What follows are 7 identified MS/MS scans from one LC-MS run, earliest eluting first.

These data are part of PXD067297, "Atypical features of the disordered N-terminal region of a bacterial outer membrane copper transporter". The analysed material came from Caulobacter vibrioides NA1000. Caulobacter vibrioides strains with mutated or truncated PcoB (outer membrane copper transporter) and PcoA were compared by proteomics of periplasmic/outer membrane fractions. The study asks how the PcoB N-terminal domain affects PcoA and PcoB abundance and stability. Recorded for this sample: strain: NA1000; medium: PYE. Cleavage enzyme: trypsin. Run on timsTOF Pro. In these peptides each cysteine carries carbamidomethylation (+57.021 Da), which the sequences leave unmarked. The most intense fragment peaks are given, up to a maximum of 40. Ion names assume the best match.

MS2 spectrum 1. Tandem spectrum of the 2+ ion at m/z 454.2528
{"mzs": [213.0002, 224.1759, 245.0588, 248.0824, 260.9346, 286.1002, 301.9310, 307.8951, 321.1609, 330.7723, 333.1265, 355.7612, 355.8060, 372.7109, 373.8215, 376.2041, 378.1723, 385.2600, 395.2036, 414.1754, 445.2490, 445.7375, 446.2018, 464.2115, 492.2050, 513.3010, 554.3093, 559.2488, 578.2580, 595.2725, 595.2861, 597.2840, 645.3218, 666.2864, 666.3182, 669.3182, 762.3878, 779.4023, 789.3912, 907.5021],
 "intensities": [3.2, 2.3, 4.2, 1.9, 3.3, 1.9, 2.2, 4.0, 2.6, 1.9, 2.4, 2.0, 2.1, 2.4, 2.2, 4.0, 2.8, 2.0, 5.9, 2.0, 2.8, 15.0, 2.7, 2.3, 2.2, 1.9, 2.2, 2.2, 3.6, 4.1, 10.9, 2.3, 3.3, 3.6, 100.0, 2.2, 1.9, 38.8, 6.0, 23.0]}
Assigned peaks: 395.2036 (y3) | 595.2861 (y5) | 666.3182 (y6) | 779.4023 (y7) | 513.3010 (b5) | 378.1723 (y3-NH3) | 578.2580 (y5-NH3) | 224.1759 (b2-H2O) | 445.2490 (p-H2O^2) | 445.7375 (p-NH3^2) | 907.5021 (p)
Sequence: KLAAEGYR
How sure: 0.99

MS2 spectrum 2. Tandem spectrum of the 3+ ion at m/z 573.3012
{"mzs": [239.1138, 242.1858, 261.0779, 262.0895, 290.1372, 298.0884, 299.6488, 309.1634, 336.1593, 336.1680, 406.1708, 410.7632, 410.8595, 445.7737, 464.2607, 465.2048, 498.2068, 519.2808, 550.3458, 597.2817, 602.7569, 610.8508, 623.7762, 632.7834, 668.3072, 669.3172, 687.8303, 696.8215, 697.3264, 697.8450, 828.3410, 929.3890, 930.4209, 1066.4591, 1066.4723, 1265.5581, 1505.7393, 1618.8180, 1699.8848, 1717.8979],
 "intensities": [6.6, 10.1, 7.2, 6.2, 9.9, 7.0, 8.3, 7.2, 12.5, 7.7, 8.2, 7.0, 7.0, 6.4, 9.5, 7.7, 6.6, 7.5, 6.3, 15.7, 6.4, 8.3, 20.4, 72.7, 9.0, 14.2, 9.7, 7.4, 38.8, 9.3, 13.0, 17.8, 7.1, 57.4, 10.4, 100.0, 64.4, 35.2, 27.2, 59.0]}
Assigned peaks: 498.2068 (y3) | 597.2817 (y4) | 668.3072 (y5) | 828.3410 (y6) | 929.3890 (y7) | 465.2048 (y7^2) | 1066.4591 (y8) | 632.7834 (y10^2) | 696.8215 (y11^2) | 1505.7393 (y12) | 1618.8180 (y13) | 445.7737 (b8^2) | 610.8508 (b11^2) | 406.1708 (y6-NH3^2) | 623.7762 (y10-H2O^2) | 687.8303 (y11-H2O^2) | 239.1138 (TH internal) | 242.1858 (LK internal) | 336.1680 (PTH internal) | 464.2607 (KPTH internal)
Sequence: VLLKPTHTCAVYCR
How sure: 0.99

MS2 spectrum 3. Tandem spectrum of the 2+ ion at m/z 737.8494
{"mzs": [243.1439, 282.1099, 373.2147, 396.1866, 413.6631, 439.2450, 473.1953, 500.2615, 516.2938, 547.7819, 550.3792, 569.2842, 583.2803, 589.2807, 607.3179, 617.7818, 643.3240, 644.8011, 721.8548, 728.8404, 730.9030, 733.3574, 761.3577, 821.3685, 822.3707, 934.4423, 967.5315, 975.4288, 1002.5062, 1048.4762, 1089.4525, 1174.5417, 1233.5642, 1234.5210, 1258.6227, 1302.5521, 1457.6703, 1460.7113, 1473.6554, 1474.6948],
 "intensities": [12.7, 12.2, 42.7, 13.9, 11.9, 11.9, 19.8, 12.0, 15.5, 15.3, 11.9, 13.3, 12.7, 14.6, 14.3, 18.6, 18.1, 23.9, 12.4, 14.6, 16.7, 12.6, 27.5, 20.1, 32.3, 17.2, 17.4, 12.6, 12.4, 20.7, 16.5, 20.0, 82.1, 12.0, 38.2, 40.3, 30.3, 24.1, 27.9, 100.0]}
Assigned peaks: 373.2147 (y3) | 761.3577 (y7) | 1002.5062 (y9) | 1174.5417 (y11) | 644.8011 (y12^2) | 473.1953 (b5) | 728.8404 (p-H2O^2) | 1474.6948 (p)
Sequence: SVNGDLQMDAAPTR
How sure: 0.90

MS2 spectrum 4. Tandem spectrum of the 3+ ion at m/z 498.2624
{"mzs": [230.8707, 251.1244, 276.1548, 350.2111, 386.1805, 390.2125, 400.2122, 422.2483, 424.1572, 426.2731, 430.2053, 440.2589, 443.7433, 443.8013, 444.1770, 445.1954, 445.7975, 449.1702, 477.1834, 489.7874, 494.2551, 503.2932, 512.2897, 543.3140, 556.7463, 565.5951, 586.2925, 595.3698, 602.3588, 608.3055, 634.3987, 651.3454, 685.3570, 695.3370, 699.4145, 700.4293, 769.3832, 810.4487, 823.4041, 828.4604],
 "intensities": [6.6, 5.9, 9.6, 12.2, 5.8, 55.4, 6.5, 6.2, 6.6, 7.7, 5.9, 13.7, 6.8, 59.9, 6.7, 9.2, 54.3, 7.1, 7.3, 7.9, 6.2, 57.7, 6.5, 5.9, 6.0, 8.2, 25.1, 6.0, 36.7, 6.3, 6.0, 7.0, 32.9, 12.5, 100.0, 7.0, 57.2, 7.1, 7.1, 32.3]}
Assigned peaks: 608.3055 (y6) | 695.3370 (y7) | 386.1805 (b3) | 586.2925 (b5) | 685.3570 (b6)
Sequence: RNDTVVLSSGM(ox)IGK
How sure: 0.90

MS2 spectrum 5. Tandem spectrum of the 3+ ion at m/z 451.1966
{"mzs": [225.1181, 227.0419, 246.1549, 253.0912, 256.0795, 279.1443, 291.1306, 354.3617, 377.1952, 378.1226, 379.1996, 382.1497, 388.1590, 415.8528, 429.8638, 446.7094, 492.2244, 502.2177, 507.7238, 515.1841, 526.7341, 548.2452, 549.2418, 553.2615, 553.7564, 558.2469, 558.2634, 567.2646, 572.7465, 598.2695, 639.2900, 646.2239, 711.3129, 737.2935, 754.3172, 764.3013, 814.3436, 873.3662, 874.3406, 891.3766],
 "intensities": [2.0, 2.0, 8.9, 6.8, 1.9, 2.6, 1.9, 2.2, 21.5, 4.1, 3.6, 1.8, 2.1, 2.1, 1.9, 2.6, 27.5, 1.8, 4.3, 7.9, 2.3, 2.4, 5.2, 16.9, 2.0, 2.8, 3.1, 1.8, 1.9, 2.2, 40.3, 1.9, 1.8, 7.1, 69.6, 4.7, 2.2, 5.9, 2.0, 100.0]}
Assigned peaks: 246.1549 (y2) | 377.1952 (y3) | 492.2244 (y4) | 639.2900 (y5) | 754.3172 (y6) | 891.3766 (y7) | 553.2615 (y9^2) | 598.2695 (b5) | 737.2935 (y6-NH3) | 873.3662 (y7-H2O) | 874.3406 (y7-NH3) | 253.0912 (HD internal) | 515.1841 (HDFD internal)
Sequence: DMTIHDFDMAR
How sure: 0.99

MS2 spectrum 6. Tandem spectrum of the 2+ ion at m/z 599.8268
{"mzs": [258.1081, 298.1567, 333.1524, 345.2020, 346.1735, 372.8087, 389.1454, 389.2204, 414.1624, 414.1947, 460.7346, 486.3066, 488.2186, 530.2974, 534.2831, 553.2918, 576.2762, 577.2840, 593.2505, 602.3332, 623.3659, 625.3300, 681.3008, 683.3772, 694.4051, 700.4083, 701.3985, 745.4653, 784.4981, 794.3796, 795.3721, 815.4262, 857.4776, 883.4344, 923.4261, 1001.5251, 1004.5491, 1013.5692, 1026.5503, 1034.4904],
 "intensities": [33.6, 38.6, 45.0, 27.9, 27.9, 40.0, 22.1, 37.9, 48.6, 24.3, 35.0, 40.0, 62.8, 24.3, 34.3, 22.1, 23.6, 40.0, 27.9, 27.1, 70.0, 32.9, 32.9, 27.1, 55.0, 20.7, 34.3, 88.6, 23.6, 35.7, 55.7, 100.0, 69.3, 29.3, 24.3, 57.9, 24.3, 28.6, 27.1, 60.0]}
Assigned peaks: 623.3659 (y5) | 694.4051 (y6) | 857.4776 (y7) | 1013.5692 (y9) | 576.2762 (b6) | 488.2186 (b5-NH3)
Sequence: GQGVYAYVTLK
How sure: 0.90

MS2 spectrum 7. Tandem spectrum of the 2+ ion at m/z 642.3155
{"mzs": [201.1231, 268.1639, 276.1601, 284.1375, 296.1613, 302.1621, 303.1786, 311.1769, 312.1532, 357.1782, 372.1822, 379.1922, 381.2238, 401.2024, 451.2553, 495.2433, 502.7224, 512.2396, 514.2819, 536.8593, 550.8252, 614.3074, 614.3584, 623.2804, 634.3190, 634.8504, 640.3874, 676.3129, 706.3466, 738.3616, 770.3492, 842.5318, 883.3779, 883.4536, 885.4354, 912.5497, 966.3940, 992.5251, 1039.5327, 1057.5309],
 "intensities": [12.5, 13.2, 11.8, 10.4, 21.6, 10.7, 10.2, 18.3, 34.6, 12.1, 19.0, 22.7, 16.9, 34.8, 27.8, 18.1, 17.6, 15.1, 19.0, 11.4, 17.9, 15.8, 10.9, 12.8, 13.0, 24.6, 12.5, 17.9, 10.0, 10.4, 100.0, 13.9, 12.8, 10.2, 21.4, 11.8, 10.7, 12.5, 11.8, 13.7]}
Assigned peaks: 623.2804 (y5) | 770.3492 (y6) | 401.2024 (b4) | 514.2819 (b5) | 312.1532 (b3-H2O) | 201.1231 (a2)
Sequence: DLTALFETM(ox)AR
How sure: 0.90